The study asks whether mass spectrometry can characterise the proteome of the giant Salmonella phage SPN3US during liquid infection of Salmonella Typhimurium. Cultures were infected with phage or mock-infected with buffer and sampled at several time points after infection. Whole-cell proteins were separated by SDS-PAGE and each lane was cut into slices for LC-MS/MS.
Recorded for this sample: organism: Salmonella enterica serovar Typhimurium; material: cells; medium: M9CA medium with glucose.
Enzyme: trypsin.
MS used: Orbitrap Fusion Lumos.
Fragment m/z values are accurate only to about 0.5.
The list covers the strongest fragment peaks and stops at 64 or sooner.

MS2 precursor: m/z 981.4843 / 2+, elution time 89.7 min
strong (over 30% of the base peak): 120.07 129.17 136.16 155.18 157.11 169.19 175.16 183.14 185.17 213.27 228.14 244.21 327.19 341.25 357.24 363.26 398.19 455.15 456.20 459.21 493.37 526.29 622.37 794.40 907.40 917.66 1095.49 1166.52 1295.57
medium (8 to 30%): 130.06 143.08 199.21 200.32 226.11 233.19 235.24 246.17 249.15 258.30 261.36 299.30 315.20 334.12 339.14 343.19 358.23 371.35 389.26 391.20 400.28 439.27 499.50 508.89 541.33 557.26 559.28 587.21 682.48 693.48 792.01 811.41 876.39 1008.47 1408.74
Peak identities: y(1) +R at 175.16, y(3) +QW[Trp->Kynurenin] at 493.37, y(4) +E at 622.37, y(5) +A at 693.48, y(6) +T at 794.40, y(7) +L at 907.40, y(8) +T at 1008.47, y(9) +S at 1095.49, y(10) +A at 1166.52, y(11) +E at 1295.57, y(12) +I at 1408.74, b(2) +GV at 157.11, b(3) +A at 228.14, b(4) +Y at 391.20, a(2) at 129.17, a(5) at 526.29, immonium Y at 136.16
Sequences that fit:
  GVAYYIEASTLTAEQW[Trp->Kynurenin]R | 85%
Modifications: oxidation to kynurenine on W16
Elemental formula: C88H132N22O29
Calculated monoisotopic mass: 1960.9531 Da
Precursor mass error: +0.5 ppm
Cleavages seen: 14 of 16
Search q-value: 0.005
Precursor neutral mass: 1960.954 Da